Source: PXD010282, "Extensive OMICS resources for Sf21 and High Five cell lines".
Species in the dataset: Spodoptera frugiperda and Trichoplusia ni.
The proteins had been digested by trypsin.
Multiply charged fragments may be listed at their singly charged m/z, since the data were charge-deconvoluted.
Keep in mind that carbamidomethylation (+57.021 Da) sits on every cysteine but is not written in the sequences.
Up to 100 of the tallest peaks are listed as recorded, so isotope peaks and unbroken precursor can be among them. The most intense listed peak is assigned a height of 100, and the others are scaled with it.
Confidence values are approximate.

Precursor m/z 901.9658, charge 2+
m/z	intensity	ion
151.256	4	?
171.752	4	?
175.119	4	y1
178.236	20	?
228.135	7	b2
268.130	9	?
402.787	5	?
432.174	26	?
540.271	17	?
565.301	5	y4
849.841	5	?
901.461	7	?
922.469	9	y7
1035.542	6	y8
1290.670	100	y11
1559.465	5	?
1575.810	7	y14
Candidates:
1. LNPSTPSAILEDNIYR [90%]
PTMs: none; Calculated monoisotopic mass: 1801.9210 Da; Species: Trichoplusia ni; Measured neutral mass: 1801.917 Da